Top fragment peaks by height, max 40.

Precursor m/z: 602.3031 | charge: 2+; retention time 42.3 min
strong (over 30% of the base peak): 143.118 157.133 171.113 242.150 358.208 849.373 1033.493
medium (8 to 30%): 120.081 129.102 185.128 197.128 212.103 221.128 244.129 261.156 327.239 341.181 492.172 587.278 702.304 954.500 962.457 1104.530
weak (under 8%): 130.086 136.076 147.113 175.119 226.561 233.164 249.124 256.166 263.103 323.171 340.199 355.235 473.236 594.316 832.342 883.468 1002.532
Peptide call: VAAIFDNDPNK, probability 0.99
Elemental formula: C53H82N14O18
Theoretical neutral mass: 1202.5932 Da
Error: -1.2 ppm
Intensity explained: 90%
Bond coverage: 10 of 10
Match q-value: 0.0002
Protein match: Redox-sensing transcriptional repressor Rex (rex, H9UBT4)
Protein's organism: Fervidobacterium pennivorans
Matched peaks: 147.113 [y1], 261.156 [y2], 358.208 [y3], 473.236 [y4], 587.278 [y5], 702.304 [y6], 849.373 [y7], 962.457 [y8], 1033.493 [y9], 1104.530 [y10], 171.113 [b2], 242.150 [b3], 355.235 [b4], 129.102 [y1-H2O], 130.086 [y1-NH3], 244.129 [y2-NH3], 340.199 [y3-H2O], 341.181 [y3-NH3], 832.342 [y7-NH3], 143.118 [a2], 327.239 [a4], 157.133 [int(AI-CO)], 185.128 [int(AI)], 212.103 [int(PN)], 256.166 [int(AAI)], 263.103 [int(FD)], 492.172 [int(FDND)], 120.081 [immonium F]

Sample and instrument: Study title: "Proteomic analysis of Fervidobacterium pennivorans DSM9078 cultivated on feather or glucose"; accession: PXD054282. Material from Fervidobacterium pennivorans DSM 9078 was analysed. Sample details: strain: DSM 9078; genome: CP003260. Cleaved with trypsin. The instrument was Orbitrap Exploris 480.